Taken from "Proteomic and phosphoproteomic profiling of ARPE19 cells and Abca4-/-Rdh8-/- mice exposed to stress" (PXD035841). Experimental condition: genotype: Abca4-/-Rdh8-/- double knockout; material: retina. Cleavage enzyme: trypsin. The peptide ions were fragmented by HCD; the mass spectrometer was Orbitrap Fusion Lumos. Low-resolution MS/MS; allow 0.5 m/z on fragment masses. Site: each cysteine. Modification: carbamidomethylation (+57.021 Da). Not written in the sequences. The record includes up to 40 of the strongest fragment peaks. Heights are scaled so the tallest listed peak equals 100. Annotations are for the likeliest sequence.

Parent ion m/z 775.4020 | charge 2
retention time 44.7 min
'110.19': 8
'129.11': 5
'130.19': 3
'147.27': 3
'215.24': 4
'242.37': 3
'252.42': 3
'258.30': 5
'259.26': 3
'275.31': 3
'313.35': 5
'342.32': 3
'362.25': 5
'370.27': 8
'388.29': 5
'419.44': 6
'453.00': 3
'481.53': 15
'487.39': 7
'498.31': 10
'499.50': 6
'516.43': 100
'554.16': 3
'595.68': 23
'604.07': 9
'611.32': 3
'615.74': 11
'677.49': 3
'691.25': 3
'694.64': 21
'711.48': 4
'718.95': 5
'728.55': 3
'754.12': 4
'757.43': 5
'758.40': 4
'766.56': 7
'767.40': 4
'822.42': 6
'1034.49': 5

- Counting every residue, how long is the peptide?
  Residues: 14.

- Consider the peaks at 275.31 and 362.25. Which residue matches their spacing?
  The observed gap, 86.94, agrees with the residue mass of serine (S), 87.03.

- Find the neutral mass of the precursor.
  (m/z − 1.00728) × 2 = 1548.789 Da.

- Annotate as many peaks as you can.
  imm H 110.19, y1+ 147.27, b2+ 215.24, y2-NH3+ 258.30, y2+ 275.31, y3+ 362.25, y4+ 419.44, b4+ 481.53, y5-H2O+ 498.31, y5+ 516.43, y11++ 604.07, y6+ 615.74, b6-NH3+ 677.49, b6+ 694.64, y7-NH3+ 711.48, y7+ 728.55, p-H2O++ 766.56, b7+ 822.42, b9+ 1034.49

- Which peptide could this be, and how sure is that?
  (ac)-ATEHNVQLVPGSQK (0.99)

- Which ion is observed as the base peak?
  The ion observed at m/z 516.43 is y5+. It represents the last 5 residues (PGSQK), charge 1+.